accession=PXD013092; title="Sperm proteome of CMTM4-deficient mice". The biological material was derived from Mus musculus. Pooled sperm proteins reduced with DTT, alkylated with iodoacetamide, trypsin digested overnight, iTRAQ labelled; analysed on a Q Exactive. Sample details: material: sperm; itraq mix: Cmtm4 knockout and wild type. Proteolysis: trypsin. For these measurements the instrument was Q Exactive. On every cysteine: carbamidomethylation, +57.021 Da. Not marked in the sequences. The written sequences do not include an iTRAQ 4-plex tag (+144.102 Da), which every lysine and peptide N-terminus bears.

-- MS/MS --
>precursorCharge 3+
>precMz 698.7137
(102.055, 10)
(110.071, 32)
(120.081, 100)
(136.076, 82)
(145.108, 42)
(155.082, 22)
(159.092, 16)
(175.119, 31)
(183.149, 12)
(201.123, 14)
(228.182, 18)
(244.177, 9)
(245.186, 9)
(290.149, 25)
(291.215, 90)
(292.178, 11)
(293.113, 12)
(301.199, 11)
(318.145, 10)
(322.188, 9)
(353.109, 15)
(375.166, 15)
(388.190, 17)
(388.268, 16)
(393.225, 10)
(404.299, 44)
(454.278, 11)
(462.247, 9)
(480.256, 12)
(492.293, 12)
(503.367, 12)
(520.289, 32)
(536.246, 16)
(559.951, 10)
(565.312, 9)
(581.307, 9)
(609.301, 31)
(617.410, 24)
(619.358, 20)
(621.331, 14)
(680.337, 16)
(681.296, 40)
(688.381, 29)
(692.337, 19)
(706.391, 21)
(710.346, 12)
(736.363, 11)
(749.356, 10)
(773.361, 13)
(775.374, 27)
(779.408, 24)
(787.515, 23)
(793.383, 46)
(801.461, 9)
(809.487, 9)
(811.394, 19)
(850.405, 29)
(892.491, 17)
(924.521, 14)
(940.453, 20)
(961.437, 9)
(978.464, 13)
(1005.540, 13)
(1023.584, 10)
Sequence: FSTETTFLVDKYEIL 98%
PTMs: only the fixed ones | Chemical formula: C93[13C]6H152N18[15N]2O29 | Precursor mass error: +0.8 ppm | Intensity explained: 36% | Source protein: Coatomer subunit delta (Arcn1, Q5XJY5) | Position in protein: 497-511 | Taxon: Mus musculus | Observed mass: 2093.119 Da | Residues whose order the peaks leave open: S2-T3, F7-L8, K11-E13
Ions assigned: y2 at 245.186, y5 at 809.487, y6 at 924.521, y7 at 1023.584, b1 at 292.178, b3 at 480.256, b4 at 609.301, b5 at 710.346, b6 at 811.394, b3-H2O at 462.247, b5-H2O at 692.337, b6-H2O at 793.383, b7-H2O at 940.453, a4 at 581.307, internal-KYE at 565.312, internal-DKYE at 680.337, imm E at 102.055, imm F at 120.081, imm Y at 136.076, intact tag at 145.108